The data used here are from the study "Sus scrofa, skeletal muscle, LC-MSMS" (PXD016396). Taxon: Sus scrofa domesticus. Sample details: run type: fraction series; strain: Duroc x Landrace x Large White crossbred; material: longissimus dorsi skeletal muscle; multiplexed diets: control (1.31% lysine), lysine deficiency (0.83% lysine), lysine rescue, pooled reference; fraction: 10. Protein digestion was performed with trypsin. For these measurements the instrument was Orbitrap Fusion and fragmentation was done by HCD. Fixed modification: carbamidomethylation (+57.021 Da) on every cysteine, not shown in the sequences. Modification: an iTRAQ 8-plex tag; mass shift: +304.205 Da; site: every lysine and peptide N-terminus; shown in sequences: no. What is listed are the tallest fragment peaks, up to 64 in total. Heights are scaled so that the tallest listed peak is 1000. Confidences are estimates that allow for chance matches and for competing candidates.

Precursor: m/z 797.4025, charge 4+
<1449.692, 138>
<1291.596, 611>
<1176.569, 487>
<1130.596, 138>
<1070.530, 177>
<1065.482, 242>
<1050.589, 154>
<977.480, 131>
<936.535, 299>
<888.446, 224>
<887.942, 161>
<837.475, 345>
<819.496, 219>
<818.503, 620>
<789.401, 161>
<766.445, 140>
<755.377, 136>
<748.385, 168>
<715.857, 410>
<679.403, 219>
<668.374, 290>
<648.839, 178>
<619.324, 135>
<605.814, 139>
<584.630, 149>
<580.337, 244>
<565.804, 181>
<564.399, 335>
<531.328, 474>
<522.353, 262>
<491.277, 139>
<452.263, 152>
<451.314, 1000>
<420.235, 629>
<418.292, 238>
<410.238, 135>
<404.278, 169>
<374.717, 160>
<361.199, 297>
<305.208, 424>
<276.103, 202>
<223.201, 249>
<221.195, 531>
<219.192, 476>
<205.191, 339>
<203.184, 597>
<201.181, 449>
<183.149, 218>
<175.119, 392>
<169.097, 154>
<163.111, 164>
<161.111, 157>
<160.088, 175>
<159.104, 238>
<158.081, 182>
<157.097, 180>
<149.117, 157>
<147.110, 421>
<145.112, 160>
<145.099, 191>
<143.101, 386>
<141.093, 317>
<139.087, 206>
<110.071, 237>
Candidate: FQVSAVNCAGQGEPIEM(+15.99)TEPAQAK
Match confidence: 0.70
Could also be: FQVSAVNCAGQGEP(+15.99)IEMTEPAQAK 0.20
Observed mass: 3185.581 Da
Ions assigned, taking the likeliest candidate:
<1449.692, 138> b11-NH3
<1291.596, 611> n/a
<1176.569, 487> n/a
<1130.596, 138> n/a
<1070.530, 177> n/a
<1065.482, 242> n/a
<1050.589, 154> b7
<977.480, 131> n/a
<936.535, 299> b6
<888.446, 224> n/a
<887.942, 161> n/a
<837.475, 345> b5
<819.496, 219> n/a
<818.503, 620> y5
<789.401, 161> n/a
<766.445, 140> b4
<755.377, 136> n/a
<748.385, 168> n/a
<715.857, 410> n/a
<679.403, 219> b3
<668.374, 290> n/a
<648.839, 178> n/a
<619.324, 135> n/a
<605.814, 139> n/a
<584.630, 149> n/a
<580.337, 244> b2
<565.804, 181> n/a
<564.399, 335> n/a
<531.328, 474> n/a
<522.353, 262> y2
<491.277, 139> n/a
<452.263, 152> n/a
<451.314, 1000> y1
<420.235, 629> n/a
<418.292, 238> n/a
<410.238, 135> n/a
<404.278, 169> n/a
<374.717, 160> n/a
<361.199, 297> n/a
<305.208, 424> n/a
<276.103, 202> n/a
<223.201, 249> n/a
<221.195, 531> n/a
<219.192, 476> n/a
<205.191, 339> n/a
<203.184, 597> n/a
<201.181, 449> n/a
<183.149, 218> n/a
<175.119, 392> n/a
<169.097, 154> n/a
<163.111, 164> n/a
<161.111, 157> n/a
<160.088, 175> n/a
<159.104, 238> n/a
<158.081, 182> n/a
<157.097, 180> n/a
<149.117, 157> n/a
<147.110, 421> n/a
<145.112, 160> n/a
<145.099, 191> n/a
<143.101, 386> n/a
<141.093, 317> n/a
<139.087, 206> n/a
<110.071, 237> n/a